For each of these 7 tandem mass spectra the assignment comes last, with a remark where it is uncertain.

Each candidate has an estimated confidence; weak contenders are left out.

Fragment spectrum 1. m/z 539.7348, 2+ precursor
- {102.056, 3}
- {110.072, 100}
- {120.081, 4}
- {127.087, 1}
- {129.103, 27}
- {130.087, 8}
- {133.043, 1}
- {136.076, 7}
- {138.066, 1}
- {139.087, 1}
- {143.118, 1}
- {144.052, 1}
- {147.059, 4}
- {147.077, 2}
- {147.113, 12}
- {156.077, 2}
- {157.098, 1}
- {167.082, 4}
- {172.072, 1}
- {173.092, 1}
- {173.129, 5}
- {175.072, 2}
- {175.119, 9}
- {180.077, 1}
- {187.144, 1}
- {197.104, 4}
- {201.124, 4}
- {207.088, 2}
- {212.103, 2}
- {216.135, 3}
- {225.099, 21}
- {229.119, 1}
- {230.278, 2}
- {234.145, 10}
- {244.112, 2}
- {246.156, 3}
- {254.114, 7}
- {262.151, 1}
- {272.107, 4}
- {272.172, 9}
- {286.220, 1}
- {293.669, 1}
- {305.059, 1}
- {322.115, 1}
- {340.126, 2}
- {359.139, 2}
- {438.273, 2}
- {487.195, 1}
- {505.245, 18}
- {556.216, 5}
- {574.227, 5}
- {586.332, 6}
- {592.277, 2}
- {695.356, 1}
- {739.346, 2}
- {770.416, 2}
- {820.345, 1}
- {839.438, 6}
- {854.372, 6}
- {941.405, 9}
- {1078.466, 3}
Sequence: HSDFSPC[+71.0371]SK
Match probability: 75%
Fragment assignments: 110.072 -> immonium H, 120.081 -> immonium F, 129.103 -> y(1)-H2O, 130.087 -> y(1)-NH3, 147.113 -> y(1), 197.104 -> a(2), 207.088 -> b(2)-H2O, 216.135 -> y(2)-H2O, 225.099 -> b(2), 234.145 -> y(2), 244.112 -> int(PC[+71.0371]-CO), 272.107 -> int(PC[+71.0371]), 322.115 -> b(3)-H2O, 340.126 -> b(3), 359.139 -> int(SPC[+71.0371]), 487.195 -> b(4), 505.245 -> y(4), 556.216 -> b(5)-H2O, 574.227 -> b(5), 592.277 -> y(5), 739.346 -> y(6), 854.372 -> y(7), 941.405 -> y(8), 1078.466 -> precursor

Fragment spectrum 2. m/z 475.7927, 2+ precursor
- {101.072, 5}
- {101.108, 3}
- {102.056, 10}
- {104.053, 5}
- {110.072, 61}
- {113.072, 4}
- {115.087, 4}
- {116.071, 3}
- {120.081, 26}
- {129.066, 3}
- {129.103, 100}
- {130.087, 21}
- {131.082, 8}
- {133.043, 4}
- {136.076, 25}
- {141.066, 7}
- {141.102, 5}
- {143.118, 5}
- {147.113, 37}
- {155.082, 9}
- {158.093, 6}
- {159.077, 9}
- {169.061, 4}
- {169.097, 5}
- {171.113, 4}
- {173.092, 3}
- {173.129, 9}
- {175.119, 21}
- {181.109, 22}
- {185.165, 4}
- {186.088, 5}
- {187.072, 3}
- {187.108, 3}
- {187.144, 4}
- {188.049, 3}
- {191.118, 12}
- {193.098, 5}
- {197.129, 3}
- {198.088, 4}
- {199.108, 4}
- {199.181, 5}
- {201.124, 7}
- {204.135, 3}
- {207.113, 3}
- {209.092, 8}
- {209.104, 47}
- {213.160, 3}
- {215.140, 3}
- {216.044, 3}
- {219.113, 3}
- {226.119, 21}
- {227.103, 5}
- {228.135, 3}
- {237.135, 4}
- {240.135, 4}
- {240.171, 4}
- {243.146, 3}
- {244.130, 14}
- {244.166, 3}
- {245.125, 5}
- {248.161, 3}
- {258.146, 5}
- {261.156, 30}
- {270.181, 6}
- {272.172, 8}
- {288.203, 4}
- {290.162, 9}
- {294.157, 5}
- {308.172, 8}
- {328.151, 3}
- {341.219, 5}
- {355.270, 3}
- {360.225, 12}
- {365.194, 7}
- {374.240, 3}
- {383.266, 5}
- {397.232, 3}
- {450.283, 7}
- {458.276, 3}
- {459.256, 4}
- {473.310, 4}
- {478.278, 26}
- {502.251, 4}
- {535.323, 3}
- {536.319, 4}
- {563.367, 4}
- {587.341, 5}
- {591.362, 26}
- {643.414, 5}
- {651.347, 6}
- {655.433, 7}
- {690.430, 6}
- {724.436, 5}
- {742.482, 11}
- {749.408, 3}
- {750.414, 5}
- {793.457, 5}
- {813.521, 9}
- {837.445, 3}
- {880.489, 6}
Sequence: HAVGIIVNK
Match probability: 99%
Molecular formula: C43H75N13O11 | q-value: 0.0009 | Protein: Large ribosomal subunit protein eL21 (Rpl21, O09167)
Fragment assignments: 101.108 -> immonium K, 110.072 -> immonium H, 129.103 -> y(1)-H2O, 130.087 -> y(1)-NH3, 147.113 -> y(1), 181.109 -> a(2), 209.104 -> b(2), 228.135 -> int(AVG), 243.146 -> y(2)-H2O, 244.130 -> y(2)-NH3, 261.156 -> y(2), 270.181 -> int(VGI), 290.162 -> b(3)-H2O, 308.172 -> b(3), 341.219 -> int(AVGI), 360.225 -> y(3), 365.194 -> b(4), 383.266 -> int(VGII), 450.283 -> a(5), 473.310 -> y(4), 478.278 -> b(5), 563.367 -> a(6), 591.362 -> b(6), 643.414 -> y(6), 690.430 -> b(7), 742.482 -> y(7), 813.521 -> y(8)

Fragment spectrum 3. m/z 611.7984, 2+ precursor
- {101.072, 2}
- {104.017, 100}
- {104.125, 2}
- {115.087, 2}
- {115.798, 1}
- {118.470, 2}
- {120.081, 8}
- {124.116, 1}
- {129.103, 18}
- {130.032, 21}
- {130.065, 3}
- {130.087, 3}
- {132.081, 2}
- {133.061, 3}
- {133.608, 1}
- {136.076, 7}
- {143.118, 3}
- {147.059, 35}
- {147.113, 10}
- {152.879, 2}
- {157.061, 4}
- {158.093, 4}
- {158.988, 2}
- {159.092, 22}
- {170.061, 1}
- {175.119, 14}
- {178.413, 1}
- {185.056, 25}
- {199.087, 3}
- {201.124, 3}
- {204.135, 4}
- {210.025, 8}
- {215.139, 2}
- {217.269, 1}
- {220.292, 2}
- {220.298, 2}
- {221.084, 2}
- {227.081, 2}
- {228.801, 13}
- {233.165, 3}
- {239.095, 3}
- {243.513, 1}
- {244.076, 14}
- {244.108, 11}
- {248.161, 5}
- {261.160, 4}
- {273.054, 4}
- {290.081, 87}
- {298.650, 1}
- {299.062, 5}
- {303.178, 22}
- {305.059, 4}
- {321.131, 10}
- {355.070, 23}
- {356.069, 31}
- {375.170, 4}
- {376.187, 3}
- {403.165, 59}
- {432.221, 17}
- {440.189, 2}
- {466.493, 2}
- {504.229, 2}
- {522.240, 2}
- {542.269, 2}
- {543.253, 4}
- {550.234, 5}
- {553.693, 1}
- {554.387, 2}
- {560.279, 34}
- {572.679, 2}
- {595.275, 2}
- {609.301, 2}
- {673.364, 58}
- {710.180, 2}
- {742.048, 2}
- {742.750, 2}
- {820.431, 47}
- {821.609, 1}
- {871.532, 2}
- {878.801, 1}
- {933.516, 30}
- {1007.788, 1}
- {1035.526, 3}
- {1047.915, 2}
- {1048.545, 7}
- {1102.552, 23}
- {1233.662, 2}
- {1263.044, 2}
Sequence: C[+71.0371]DLFIQEGAR
Match probability: 90%
Molecular formula: C52H83N15O17S | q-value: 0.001 | Protein: Cytokine-like nuclear factor N-PAC (Glyr1, D3YYT1)
Fragment assignments: 101.072 -> immonium Q, 120.081 -> immonium F, 147.059 -> a(1), 158.093 -> y(1)-NH3, 175.119 -> y(1), 233.165 -> int(LF-CO), 261.160 -> int(LF), 290.081 -> b(2), 303.178 -> y(3), 375.170 -> a(3), 376.187 -> int(DLF), 403.165 -> b(3), 432.221 -> y(4), 522.240 -> a(4), 542.269 -> y(5)-H2O, 543.253 -> y(5)-NH3, 550.234 -> b(4), 560.279 -> y(5), 673.364 -> y(6), 820.431 -> y(7), 933.516 -> y(8), 1048.545 -> y(9)

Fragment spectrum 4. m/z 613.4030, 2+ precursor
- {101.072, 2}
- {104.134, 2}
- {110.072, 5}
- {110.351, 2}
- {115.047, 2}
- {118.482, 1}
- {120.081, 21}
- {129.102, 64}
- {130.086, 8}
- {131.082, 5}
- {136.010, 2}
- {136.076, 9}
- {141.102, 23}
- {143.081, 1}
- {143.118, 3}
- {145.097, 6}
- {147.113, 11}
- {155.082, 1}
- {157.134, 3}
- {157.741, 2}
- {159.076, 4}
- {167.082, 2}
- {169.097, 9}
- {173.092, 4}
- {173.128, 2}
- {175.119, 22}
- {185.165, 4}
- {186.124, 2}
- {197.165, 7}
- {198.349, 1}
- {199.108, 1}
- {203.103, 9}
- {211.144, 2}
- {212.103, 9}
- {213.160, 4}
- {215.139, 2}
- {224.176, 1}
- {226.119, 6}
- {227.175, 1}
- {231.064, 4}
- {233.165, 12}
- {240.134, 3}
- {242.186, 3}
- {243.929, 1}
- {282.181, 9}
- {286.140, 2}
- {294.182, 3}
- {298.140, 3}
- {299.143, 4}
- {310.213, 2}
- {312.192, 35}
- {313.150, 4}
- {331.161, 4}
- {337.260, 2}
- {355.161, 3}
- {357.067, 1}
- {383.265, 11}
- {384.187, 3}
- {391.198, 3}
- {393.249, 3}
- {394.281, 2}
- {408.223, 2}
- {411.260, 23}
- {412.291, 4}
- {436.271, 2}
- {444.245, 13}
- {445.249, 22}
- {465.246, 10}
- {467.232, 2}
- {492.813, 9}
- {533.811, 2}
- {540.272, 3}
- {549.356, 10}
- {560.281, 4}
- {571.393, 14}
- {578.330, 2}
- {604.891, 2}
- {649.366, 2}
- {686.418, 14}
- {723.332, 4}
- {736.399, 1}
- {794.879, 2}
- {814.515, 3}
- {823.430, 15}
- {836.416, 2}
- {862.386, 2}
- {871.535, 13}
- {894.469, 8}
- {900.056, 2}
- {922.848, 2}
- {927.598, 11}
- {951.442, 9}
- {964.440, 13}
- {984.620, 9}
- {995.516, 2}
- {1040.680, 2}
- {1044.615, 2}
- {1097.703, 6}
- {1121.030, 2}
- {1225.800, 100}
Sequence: KLIK[+57.0215]DGLIIR
Match probability: 40%
Fragment assignments: 175.119 -> y(1), 224.176 -> b(2)-H2O, 242.186 -> b(2), 337.260 -> b(3)-H2O, 436.271 -> y(7)++, 492.813 -> y(8)++, 549.356 -> y(9)++, 571.393 -> y(5), 604.891 -> precursor-NH3++, 686.418 -> y(6), 871.535 -> y(7), 984.620 -> y(8), 1097.703 -> y(9), 1225.800 -> precursor

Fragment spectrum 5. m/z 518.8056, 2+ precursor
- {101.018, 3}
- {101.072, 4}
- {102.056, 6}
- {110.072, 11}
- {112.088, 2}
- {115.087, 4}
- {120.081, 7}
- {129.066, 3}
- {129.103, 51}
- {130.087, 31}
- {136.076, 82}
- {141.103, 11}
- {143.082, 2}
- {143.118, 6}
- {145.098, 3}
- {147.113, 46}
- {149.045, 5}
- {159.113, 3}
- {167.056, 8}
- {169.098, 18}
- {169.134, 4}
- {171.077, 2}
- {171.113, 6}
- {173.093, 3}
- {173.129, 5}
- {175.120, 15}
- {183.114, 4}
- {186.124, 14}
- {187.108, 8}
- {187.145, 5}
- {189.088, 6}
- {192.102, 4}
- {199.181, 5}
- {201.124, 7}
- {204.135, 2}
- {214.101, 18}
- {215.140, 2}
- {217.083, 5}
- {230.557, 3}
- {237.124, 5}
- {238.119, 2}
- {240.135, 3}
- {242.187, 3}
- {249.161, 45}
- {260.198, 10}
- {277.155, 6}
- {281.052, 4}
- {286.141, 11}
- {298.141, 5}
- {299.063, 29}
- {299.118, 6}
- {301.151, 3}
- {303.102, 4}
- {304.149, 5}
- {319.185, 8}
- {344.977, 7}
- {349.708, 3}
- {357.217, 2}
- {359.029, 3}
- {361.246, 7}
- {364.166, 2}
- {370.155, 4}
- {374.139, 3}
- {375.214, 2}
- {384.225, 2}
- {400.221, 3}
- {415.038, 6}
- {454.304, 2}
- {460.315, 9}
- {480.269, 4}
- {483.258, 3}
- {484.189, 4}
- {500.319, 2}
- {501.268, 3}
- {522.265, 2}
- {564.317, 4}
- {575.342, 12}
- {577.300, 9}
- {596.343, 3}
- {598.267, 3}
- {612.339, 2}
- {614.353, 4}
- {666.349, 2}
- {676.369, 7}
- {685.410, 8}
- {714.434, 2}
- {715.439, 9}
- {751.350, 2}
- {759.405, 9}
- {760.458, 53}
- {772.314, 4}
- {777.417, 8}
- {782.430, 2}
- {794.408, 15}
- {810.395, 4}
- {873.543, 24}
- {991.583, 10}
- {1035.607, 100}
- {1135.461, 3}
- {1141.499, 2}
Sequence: YLK[+57.0215]DVTLK
Match probability: 70%
Fragment assignments: 129.103 -> y(1)-H2O, 130.087 -> y(1)-NH3, 136.076 -> immonium Y, 147.113 -> y(1), 242.187 -> y(2)-H2O, 249.161 -> a(2), 260.198 -> y(2), 277.155 -> b(2), 361.246 -> y(3), 400.221 -> int(K[+57.0215]DV), 460.315 -> y(4), 501.268 -> int(K[+57.0215]DVT), 575.342 -> y(5), 577.300 -> b(4), 676.369 -> b(5), 759.405 -> b(6)-H2O, 760.458 -> y(6), 777.417 -> b(6), 873.543 -> y(7)

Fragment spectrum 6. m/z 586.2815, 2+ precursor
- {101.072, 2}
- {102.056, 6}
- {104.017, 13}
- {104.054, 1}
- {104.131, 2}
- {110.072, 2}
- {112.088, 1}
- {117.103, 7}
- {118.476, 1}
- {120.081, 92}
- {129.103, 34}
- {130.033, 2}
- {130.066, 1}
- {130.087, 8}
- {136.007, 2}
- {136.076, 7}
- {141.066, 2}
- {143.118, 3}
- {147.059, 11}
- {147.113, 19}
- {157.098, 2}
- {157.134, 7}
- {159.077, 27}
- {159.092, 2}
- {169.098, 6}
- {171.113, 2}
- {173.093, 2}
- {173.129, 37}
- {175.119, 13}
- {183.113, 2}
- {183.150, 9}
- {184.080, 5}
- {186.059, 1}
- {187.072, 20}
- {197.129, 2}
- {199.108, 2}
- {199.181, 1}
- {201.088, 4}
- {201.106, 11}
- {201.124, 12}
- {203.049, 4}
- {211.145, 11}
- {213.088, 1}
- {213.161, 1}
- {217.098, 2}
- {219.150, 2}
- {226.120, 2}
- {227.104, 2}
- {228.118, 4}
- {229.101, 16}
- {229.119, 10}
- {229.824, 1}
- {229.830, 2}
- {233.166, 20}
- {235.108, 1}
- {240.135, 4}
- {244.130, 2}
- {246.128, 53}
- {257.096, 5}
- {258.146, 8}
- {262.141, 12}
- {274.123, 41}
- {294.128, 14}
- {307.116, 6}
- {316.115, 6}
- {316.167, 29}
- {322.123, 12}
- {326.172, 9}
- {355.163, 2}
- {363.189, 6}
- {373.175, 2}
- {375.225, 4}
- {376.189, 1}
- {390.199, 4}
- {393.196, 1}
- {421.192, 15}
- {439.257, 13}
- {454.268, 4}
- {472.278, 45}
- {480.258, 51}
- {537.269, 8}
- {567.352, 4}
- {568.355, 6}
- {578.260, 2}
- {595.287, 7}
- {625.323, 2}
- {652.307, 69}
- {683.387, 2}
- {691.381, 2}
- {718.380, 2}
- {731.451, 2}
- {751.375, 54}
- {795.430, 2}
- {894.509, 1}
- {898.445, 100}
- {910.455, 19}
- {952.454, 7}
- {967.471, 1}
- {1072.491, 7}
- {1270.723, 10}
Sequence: VC[+71.0371]FVGDGFTR
Match probability: 90%
Molecular formula: C52H78N14O15S | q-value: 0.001 | Protein: Ribosome biogenesis protein NSA2 homolog (Nsa2, Q9CR47)
Fragment assignments: 112.088 -> immonium R-NH3, 120.081 -> immonium F, 129.103 -> int(VG-CO), 157.098 -> int(VG), 175.119 -> y(1), 246.128 -> a(2), 274.123 -> b(2), 294.128 -> int(C[+71.0371]F-CO), 322.123 -> int(C[+71.0371]F), 376.189 -> y(7)++, 393.196 -> a(3), 421.192 -> b(3), 480.258 -> y(4), 578.260 -> y(5)-NH3, 595.287 -> y(5), 652.307 -> y(6), 751.375 -> y(7), 898.445 -> y(8), 1072.491 -> y(9)

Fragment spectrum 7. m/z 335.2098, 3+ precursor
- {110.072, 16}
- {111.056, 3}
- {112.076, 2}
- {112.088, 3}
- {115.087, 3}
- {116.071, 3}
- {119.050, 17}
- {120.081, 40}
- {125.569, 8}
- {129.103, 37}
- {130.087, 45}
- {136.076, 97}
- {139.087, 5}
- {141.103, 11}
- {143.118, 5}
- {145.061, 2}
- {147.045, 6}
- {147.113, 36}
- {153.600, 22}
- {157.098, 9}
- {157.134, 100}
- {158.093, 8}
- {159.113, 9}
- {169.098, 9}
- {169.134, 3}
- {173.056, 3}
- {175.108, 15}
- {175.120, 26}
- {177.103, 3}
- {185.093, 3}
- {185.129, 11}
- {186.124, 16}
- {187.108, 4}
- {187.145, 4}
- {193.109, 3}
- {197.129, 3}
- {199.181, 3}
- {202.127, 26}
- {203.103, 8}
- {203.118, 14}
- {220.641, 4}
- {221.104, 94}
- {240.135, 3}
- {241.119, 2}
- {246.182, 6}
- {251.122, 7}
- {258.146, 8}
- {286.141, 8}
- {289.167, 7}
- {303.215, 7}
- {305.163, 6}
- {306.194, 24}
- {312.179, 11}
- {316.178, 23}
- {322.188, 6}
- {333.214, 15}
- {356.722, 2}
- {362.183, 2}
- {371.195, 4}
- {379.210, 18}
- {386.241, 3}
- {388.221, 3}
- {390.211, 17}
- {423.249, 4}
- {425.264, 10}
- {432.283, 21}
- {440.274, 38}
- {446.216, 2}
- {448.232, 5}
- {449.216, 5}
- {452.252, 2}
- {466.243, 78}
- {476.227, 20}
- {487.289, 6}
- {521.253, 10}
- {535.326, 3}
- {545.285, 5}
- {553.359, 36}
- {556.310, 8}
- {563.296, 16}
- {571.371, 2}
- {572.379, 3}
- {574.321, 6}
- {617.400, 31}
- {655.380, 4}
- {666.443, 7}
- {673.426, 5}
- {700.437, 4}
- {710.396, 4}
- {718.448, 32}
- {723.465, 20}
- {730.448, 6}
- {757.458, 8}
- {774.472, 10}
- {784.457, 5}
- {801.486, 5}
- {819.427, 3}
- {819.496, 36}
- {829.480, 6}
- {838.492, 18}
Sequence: AITTK[+57.0215]VSVK
Match probability: 90%
Molecular formula: C44H82N12O14 | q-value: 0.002 | Protein: Histone H1.1 (H1-1, P43275)
Fragment assignments: 129.103 -> y(1)-H2O, 130.087 -> y(1)-NH3, 147.113 -> y(1), 157.134 -> a(2), 185.129 -> b(2), 246.182 -> y(2), 333.214 -> y(3), 386.241 -> int(TK[+57.0215]V), 388.221 -> int(TTK[+57.0215]), 432.283 -> y(4), 487.289 -> int(TTK[+57.0215]V), 617.400 -> y(5), 700.437 -> y(6)-H2O, 718.448 -> y(6), 801.486 -> y(7)-H2O, 819.496 -> y(7)

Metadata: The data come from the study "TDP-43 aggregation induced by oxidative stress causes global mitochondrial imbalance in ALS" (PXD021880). This sample is of Mus musculus origin. Enzyme used for proteolysis: trypsin. Acquisition was done on Q Exactive HF. Processing: isotope clusters collapsed and converted to charge 1; other peaks left as measured.